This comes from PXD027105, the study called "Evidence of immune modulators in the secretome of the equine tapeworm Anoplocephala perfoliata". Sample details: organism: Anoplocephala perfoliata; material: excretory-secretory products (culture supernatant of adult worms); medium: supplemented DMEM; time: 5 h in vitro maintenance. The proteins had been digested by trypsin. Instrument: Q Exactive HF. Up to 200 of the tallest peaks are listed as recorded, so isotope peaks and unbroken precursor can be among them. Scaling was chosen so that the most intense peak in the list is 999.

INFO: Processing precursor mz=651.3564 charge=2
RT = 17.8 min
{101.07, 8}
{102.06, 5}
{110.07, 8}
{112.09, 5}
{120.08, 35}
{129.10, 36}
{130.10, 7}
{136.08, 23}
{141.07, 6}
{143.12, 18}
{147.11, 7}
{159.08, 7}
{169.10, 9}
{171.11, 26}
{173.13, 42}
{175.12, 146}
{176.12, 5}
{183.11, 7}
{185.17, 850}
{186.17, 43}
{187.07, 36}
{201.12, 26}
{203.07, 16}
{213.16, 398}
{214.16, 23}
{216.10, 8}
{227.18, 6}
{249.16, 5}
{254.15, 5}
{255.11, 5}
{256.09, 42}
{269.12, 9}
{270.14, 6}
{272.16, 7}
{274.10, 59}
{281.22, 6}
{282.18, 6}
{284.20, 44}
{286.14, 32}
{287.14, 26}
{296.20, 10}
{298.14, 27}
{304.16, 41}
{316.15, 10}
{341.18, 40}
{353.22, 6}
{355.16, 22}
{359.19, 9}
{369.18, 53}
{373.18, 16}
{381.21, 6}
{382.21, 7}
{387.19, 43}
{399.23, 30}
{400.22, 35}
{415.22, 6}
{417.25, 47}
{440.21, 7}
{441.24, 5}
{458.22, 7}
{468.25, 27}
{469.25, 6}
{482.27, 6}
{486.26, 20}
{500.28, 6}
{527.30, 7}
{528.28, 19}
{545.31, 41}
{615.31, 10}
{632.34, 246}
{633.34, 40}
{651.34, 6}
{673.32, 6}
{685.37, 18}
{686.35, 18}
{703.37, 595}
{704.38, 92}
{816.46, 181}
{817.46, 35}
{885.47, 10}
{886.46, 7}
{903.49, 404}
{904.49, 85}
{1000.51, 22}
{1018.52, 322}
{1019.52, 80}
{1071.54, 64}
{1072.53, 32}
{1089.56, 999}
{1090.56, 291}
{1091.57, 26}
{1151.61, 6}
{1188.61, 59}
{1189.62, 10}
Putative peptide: LVADSIASQLER
ID confidence: 99%
Other contenders: none
Chemical formula: C55H96N16O20 | Mass error: -0.3 ppm | Backbone bonds with an ion: 11 of 11 | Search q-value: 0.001 | Precursor neutral mass: 1300.698 Da | Residues the ladder does not order: none
Fragment ions:
175.12  y1
304.16  y2
417.25  y3
545.31  y4
632.34  y5
703.37  y6
816.46  y7
903.49  y8
1018.52  y9
1089.56  y10
1188.61  y11
213.16  b2
284.20  b3
399.23  b4
486.26  b5
885.47  b9
287.14  y2-NH3
400.22  y3-NH3
528.28  y4-NH3
615.31  y5-NH3
685.37  y6-H2O
686.35  y6-NH3
886.46  y8-NH3
1000.51  y9-H2O
1071.54  y10-H2O
1072.53  y10-NH3
381.21  b4-H2O
468.25  b5-H2O
185.17  a2
141.07  int(AS-H2O)
143.12  int(VA-CO)
159.08  int(AS)
171.11  int(VA)
173.13  int(SI-CO)
183.11  int(SI-H2O)
187.07  int(AD)
201.12  int(SI)
203.07  int(DS)
216.10  int(SQ)
254.15  int(SIA-H2O)
256.09  int(ADS-H2O)
272.16  int(SIA)
274.10  int(ADS)
286.14  int(VAD)
298.14  int(DSI-H2O)
316.15  int(DSI)
359.19  int(SIAS)
387.19  int(ADSI)
101.07  imm. Q
102.06  imm. E
112.09  imm. R-NH3
176.12  y1 M+1
186.17  a2 M+1
214.16  b2 M+1
469.25  b5-H2O M+1
633.34  y5 M+1
704.38  y6 M+1
817.46  y7 M+1
904.49  y8 M+1
1019.52  y9 M+1
1090.56  y10 M+1
1091.57  y10 M+2
1189.62  y11 M+1